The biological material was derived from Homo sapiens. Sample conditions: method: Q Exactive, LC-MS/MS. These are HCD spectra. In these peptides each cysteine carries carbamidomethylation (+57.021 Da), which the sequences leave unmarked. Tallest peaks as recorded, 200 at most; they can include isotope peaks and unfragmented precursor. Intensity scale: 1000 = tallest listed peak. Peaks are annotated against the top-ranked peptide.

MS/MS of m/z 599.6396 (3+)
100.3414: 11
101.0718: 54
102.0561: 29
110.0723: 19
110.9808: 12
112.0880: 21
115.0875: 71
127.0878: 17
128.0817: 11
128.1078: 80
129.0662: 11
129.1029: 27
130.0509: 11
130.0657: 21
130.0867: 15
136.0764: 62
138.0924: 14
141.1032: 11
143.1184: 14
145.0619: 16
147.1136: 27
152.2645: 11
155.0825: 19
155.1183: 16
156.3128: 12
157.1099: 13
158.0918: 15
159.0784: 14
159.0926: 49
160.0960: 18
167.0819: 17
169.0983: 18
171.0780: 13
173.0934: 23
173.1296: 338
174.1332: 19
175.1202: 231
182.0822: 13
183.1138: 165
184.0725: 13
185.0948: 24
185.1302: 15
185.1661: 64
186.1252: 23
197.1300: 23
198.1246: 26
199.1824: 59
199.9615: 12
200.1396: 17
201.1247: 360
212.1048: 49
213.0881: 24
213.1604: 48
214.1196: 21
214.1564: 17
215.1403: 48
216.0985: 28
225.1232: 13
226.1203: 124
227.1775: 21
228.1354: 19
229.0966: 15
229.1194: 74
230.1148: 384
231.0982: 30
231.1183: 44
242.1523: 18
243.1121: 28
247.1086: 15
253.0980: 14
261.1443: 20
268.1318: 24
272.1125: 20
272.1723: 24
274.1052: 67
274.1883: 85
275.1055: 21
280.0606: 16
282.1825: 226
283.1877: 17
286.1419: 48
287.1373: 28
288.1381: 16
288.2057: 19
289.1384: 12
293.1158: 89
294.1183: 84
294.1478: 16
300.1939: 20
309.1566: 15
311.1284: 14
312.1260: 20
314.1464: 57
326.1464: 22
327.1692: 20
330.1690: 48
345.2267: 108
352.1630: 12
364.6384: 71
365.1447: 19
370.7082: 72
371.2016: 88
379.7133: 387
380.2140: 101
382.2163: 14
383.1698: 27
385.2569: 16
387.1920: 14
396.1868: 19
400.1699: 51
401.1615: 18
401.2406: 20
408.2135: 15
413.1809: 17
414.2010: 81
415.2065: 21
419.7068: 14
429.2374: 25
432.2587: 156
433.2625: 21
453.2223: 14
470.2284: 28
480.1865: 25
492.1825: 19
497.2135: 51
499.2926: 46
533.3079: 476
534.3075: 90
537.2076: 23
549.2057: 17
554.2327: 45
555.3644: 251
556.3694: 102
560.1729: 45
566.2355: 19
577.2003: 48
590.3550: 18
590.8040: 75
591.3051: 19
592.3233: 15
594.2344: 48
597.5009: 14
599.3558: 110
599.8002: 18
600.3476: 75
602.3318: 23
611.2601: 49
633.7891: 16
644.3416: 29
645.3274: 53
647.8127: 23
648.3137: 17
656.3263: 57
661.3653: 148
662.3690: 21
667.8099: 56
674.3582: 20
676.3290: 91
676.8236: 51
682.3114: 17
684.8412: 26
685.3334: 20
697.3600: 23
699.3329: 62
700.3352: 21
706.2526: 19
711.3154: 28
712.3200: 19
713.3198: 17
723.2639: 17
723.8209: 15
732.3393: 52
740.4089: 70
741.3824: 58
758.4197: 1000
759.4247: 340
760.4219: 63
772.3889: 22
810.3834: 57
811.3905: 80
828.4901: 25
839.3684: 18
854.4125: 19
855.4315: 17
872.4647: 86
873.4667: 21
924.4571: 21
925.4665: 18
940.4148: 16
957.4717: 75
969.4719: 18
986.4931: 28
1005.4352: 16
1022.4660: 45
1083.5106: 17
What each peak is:
Q immonium	101.0718
E immonium	102.0561
R-NH3 immonium	112.0880
internal GP-CO	127.0878
internal GP	155.0825
y1-H2O	157.1099
y1-NH3	158.0918
internal SA	159.0784
a2	173.1296
a2 13C	174.1332
y1	175.1202
b2-H2O	183.1138
internal PQ-CO	198.1246
b2	201.1247
internal PN	212.1048
internal PQ	226.1203
internal NN	229.0966
internal VE	229.1194
internal QT	230.1148
internal QT 13C	231.1183
internal VEG-H2O	268.1318
y2	274.1883
b3-H2O	282.1825
b3-H2O 13C	283.1877
internal VEG	286.1419
b3	300.1939
internal PQT-H2O	309.1566
internal PNN	326.1464
internal PQT	327.1692
internal TVE	330.1690
y3	345.2267
y7-H2O++	370.7082
y7-NH3++	371.2016
y7++	379.7133
y7++ 13C	380.2140
internal GPNN	383.1698
internal TVEG	387.1920
a4	401.2406
internal PQTS	414.2010
internal PQTS 13C	415.2065
b4	429.2374
y4	432.2587
y4 13C	433.2625
y5	533.3079
y5 13C	534.3075
internal PNNNN	554.2327
y6-NH3	644.3416
y12-NH3++	647.8127
y12-NH3++ 13C	648.3137
y12++	656.3263
y6	661.3653
y6 13C	662.3690
y13-NH3++	676.3290
y13++	684.8412
b7	697.3600
y7-H2O	740.4089
y7	758.4197
y7 13C	759.4247
y7 13C2	760.4219
y8-NH3	855.4315
y8	872.4647
y8 13C	873.4667
y9-NH3	969.4719
b10-NH3	1022.4660
Proposed peptide: VTVEGPNNNNPQTSAVR [very high]
Molecular formula: C73H121N25O28 | Explained intensity: 61% | Bond coverage: 13 of 16 | From protein: General transcription factor II-I (GTF2I, P78347) | Position in protein: 686-702 | Neutral mass: 1795.897 Da | Residues the ladder does not order: V1-T2, P6-N7